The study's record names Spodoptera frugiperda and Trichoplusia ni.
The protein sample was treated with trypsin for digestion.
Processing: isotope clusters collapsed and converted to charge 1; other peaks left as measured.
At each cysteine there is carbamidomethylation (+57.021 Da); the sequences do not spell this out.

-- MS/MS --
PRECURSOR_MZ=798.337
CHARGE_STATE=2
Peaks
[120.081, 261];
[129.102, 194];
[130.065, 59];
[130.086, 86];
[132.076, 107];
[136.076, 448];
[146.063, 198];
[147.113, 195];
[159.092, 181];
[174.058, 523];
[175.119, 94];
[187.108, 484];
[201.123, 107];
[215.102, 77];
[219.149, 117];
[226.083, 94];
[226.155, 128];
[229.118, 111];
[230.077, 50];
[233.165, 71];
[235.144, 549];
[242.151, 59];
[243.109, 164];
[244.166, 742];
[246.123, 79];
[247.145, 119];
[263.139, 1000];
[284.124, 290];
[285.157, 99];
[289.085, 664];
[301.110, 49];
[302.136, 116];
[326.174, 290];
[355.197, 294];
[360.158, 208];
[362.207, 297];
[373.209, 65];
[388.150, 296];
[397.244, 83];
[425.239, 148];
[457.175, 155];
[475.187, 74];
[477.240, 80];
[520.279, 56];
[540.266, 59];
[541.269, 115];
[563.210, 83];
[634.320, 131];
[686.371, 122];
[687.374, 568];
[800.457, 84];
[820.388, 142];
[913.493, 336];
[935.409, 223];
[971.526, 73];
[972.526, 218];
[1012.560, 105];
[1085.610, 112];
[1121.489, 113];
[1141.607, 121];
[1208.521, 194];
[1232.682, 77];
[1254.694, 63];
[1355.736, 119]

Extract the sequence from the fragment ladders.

Precursor (2+) at m/z 798.337: neutral mass 1594.659 Da.

y series from the C-terminal end, starting value H2O + H+ (19.018):
y1 147.113: +128.095 = K
y2 244.166: +97.053 = P
y3 373.209: +129.043 = E
y4 520.279: +147.070 = F
y5 634.320: +114.041 = N
y ion 820.388: +186.068 = possibly W, or A + D, or E + G (order not shown)
y ion 935.409: +115.021 = D
y ion 1121.489: +186.080 = W
y ion 1208.521: +87.032 = S
From the last y ion to the whole peptide (MH+): 387.15 = an open gap

b series (read from the N-terminus; start 1.007, a proton):
b1 174.058: +173.051 = M with the terminal +42.01
b2 289.085: +115.027 = D
b3 388.150: +99.065 = V
b4 475.187: +87.037 = S

These steps get as far as [+42.0106]-MDVSWD[186.068 Da]NFEPK, leaving the gaps open.

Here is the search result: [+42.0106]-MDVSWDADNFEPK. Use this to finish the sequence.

The gap of 186.068 is AD, calculated 186.064.
Total: 1594.661 Da calculated, 1594.659 Da from the precursor.

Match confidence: 99%
Fragment ions:
120.081 → immonium F
129.102 → y1-H2O
130.086 → y1-NH3
146.063 → a1
147.113 → y1
159.092 → immonium W
174.058 → b1
226.155 → y2-H2O
244.166 → y2
284.124 → int DVS-H2O
289.085 → b2
302.136 → int DVS
355.197 → y3-H2O
360.158 → a3
373.209 → y3
388.150 → b3
457.175 → b4-H2O
475.187 → b4
520.279 → y4
634.320 → y5
820.388 → y7
935.409 → y8
1121.489 → y9
1208.521 → y10